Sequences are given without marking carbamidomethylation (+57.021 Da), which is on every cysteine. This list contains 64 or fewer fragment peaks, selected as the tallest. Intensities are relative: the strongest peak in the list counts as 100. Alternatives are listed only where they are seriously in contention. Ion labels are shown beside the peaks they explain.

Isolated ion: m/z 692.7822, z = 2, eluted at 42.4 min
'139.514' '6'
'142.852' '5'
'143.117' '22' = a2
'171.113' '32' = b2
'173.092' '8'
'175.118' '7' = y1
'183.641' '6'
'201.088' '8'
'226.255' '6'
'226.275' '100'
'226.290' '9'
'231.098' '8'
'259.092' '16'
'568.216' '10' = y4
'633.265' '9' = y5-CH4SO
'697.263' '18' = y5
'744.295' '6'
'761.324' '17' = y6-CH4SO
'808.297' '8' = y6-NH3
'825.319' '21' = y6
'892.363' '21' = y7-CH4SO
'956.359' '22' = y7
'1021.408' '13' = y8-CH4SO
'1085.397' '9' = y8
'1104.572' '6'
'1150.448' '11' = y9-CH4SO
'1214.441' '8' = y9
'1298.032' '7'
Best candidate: VAEEMQEDM(ox)MR, 50%; VAEEMQEDMM(ox)R, 50%
The fragments leave the site open.
Observed mass: 1383.550 Da

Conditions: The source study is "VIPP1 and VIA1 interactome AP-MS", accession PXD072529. The study covers Synechocystis sp. PCC 6803 and Chlamydomonas reinhardtii. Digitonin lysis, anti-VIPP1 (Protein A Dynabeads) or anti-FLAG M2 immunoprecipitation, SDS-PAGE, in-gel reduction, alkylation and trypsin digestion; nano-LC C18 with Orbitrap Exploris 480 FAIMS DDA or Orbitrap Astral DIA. The sample: extract: co-immunoprecipitation eluate, in-gel trypsin digest. Digestion of the proteins employed trypsin. The method of fragmentation was HCD.